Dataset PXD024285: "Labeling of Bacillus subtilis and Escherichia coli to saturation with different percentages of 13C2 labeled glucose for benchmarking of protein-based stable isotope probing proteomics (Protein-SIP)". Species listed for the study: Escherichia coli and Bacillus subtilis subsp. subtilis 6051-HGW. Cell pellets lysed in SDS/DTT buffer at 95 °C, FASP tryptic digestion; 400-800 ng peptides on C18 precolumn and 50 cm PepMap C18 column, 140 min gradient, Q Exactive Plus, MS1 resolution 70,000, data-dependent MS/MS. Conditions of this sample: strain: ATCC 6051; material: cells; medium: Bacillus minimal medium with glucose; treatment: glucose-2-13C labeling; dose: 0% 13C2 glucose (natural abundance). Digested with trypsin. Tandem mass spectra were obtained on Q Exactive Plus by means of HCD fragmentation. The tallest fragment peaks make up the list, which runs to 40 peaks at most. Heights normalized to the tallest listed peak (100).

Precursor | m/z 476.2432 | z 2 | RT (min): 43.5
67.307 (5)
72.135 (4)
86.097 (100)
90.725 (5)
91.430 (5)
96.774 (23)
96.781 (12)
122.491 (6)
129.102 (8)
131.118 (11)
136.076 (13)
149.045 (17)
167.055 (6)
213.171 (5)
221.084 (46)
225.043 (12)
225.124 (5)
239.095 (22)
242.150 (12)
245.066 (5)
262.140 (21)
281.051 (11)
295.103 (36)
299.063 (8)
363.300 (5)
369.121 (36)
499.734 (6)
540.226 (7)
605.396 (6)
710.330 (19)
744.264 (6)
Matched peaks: 262.140 is y2 +DK, 540.226 is y4 +YD, 710.330 is y6 +AV, 242.150 is b2 +IQ, 129.102 is y1-18, 225.124 is b2-17, 86.097 is imm. L/I, 136.076 is imm. Y
Putative peptide: IQAVYDDK - 0.90
PTMs: none
Calculated mass: 950.4709 Da
Bonds covered: 3 of 7
Protein: Probable inactive metalloprotease YmfF (ymfF, O31764)
Residues: 146-153
Organism: Bacillus subtilis
Observed mass: 950.472 Da
Order not shown by the fragments: I1-Q2, A3-V4, Y5-D6, D7-K8